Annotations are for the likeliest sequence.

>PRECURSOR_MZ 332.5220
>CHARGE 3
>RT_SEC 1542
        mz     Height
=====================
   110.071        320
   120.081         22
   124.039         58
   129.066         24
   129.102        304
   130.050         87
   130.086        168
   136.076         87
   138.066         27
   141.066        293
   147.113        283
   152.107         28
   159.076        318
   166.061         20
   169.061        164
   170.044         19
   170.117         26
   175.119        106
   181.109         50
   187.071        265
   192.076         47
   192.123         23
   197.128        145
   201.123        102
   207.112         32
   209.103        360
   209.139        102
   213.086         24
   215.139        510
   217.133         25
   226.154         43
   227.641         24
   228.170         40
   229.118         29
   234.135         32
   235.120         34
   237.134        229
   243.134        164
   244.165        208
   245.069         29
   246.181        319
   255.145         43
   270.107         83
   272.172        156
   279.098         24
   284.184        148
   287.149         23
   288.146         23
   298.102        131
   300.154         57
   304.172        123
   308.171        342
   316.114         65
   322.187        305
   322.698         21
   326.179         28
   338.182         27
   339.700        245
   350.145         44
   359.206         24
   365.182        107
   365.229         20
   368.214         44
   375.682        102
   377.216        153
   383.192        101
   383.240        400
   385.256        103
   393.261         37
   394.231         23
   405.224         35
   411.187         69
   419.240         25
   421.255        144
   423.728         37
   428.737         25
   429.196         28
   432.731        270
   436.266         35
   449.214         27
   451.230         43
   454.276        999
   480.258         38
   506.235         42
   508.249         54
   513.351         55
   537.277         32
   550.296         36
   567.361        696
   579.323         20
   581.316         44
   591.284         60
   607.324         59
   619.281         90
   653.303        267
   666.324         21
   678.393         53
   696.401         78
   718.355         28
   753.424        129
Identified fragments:
147.113	y1 +K
246.181	y2 +V
383.240	y3 +H
192.123	y3(2+)
454.276	y4 +A
227.641	y4(2+)
567.361	y5 +I
284.184	y5(2+)
696.401	y6 +E
753.424	y7 +G
377.216	y7(2+)
243.134	b2 +LQ(+0.98)
300.154	b3 +G
429.196	b4 +E
129.102	y1-H2O
130.086	y1-NH3
228.170	y2-H2O
365.229	y3-H2O
436.266	y4-H2O
678.393	y6-H2O
339.700	y6-H2O(2+)
368.214	y7-H2O(2+)
432.731	y8-H2O(2+)
411.187	b4-H2O
215.139	a2
159.076	int(Q(+0.98)G-CO)
181.109	int(AH-CO)
187.071	int(Q(+0.98)G)
209.103	int(AH)
209.139	int(HV-CO)
237.134	int(HV)
298.102	int(Q(+0.98)GE-H2O)
308.171	int(AHV)
316.114	int(Q(+0.98)GE)
322.187	int(IAH)
421.255	int(IAHV)
451.230	int(EIAH)
110.071	immonium H
Peptide call: LQ(+0.98)GEIAHVK [very strong]
Chemical formula: C44H74N12O14 | Theoretical neutral mass: 994.5447 Da | Mass error: -0.6 ppm | Share of listed intensity explained: 68% | Cleavages seen: 7 of 8 | Source protein: Keratin, type II cytoskeletal 2 epidermal (KRT2, P35908) | Protein's organism: Homo sapiens | Order taken from the database: L1-Q2

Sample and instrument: The sample is from Homo sapiens. Peptides were produced with trypsin as the protease. Fragmentation by HCD.